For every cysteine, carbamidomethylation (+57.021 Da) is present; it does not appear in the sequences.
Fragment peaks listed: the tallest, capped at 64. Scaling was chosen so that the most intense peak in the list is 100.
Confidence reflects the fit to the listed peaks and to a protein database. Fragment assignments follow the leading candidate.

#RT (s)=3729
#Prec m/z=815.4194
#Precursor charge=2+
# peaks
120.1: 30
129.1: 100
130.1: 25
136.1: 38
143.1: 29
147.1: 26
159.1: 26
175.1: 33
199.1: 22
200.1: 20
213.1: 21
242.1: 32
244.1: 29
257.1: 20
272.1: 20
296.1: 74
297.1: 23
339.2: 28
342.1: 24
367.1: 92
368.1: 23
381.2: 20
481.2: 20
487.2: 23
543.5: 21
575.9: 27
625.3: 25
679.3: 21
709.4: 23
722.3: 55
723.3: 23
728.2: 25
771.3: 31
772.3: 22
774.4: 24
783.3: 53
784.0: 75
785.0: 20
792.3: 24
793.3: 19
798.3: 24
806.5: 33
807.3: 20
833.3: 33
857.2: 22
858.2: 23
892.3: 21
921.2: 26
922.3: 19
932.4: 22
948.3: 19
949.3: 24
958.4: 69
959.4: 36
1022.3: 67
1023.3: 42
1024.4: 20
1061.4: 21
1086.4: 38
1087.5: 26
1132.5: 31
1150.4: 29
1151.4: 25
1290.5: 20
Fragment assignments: 175.1 is y1 | 679.3 is y5 | 792.3 is y6 | 921.2 is y7 | 1022.3 is y8 | 1150.4 is y9 | 575.9 is y9++ | 296.1 is b3 | 367.1 is b4 | 709.4 is b7 | 339.2 is a4 | 806.5 is precursor-H2O++ | 368.1 is b4 M+1 | 922.3 is y7 M+1 | 1023.3 is y8 M+1 | 1151.4 is y9 M+1
Candidate: [-17.0265]-QIAALKTELNDM[+15.9949]QR
Confidence in the match: 99%
PTMs: cyclisation to pyroglutamate on the N-terminus and oxidation on M12
Calculated monoisotopic mass: 1628.8192 Da
Precursor mass error: +3.1 ppm
Explained intensity: 29%
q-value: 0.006
Source protein: Uncharacterized protein (A0A913WWE5)
Organism: Exaiptasia diaphana
Order not fixed by the main ion series: Q1-A3, N10-Q13

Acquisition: The sample under study is from Exaiptasia diaphana. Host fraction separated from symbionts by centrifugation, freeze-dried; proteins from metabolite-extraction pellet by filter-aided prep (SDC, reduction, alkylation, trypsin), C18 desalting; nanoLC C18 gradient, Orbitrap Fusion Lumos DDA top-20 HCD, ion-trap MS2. Sample conditions: material: host tissue fraction (symbionts removed). The sample was digested using trypsin. Which instrument and fragmentation? Orbitrap Fusion Lumos and HCD. Fragment tolerance: 0.5 m/z.